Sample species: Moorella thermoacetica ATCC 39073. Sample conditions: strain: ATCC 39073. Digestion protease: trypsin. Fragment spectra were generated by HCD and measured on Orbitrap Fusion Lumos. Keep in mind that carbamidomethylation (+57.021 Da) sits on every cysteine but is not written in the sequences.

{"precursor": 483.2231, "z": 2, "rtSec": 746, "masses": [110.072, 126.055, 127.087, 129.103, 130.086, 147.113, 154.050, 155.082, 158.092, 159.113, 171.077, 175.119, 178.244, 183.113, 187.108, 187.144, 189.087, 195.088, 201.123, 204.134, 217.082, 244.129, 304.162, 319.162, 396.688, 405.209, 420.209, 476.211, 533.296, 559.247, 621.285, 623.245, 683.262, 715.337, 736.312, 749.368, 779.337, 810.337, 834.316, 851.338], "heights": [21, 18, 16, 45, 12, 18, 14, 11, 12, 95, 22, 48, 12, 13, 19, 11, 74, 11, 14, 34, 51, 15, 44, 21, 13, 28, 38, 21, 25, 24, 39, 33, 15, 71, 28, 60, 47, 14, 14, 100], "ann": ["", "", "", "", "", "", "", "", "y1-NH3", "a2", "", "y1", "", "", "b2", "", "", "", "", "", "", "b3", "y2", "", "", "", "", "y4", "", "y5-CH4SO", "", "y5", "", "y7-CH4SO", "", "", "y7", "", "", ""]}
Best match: SVGVM(ox)GDER
Assignment confidence: very high, 99%
PTMs: oxidation on M5; Chemical formula: C37H64N12O16S; Calculated mass: 964.4284 Da; Error: +3.4 ppm; Cleavages seen: 6 of 8; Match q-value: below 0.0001
Probable second peptide in the scan: IDDTDTER [z=2] - y3 405.21, y5 621.29, y6 736.31, y7 851.34